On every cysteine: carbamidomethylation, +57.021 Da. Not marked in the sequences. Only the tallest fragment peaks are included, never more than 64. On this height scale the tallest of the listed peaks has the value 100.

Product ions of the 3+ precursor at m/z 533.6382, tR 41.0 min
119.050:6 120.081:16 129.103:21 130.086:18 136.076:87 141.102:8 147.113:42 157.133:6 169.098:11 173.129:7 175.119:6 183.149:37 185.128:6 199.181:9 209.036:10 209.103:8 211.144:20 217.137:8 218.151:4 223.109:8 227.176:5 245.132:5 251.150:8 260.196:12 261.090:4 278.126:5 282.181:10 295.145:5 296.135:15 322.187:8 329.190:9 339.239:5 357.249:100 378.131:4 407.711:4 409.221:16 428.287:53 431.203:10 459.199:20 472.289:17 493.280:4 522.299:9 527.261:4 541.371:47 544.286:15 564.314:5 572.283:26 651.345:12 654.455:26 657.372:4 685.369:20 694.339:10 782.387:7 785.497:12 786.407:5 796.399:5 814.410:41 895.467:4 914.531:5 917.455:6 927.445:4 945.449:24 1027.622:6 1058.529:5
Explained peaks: y1-H2O (129.10), y1-NH3 (130.09), Imm-Y (136.08), internal AP-CO (141.10), y1 (147.11), internal LA-CO (157.13), internal AP (169.10), internal PI-CO (183.15), internal LA (185.13), internal LL-CO (199.18), internal AH (209.10), internal PI (211.14), internal ML-CO (217.14), a2 (223.11), internal LL (227.18), internal ML (245.13), internal HL (251.15), y2 (260.20), internal EM (261.09), internal SAH-H2O (278.13), internal LAP (282.18), internal SAH (296.14), internal AHL (322.19), y3-H2O (339.24), y3 (357.25), b7++ (407.71), internal SAHL (409.22), y4 (428.29), a4 (431.20), b4 (459.20), internal HLLE (493.28), y5 (541.37), a5 (544.29), b5 (572.28), y6 (654.46), a6 (657.37), b6 (685.37), y7 (785.50), b7-H2O (796.40), b7 (814.41), y8 (914.53), a8 (917.46), b8-H2O (927.45), b8 (945.45), y9 (1027.62), b9 (1058.53)
Best match: YSAHLLEMLLAPIK
Confidence: 99%
Modifications: none | Elemental formula: C75H123N17O19S | Calculated mass: 1597.8902 Da | Error: +1.6 ppm | Precursor neutral mass: 1597.893 Da

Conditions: The sample under study is from Trichuris suis. The study characterises N-glycans of the porcine whipworm Trichuris suis and tests their recognition by lectins, C-reactive protein and infected pig sera using a natural glycan microarray. The deposited LC-MS/MS run is a proteomic identification of a selected SDS-PAGE gel band from worm material. Cleavage enzyme: trypsin. Acquisition instrument: Q Exactive.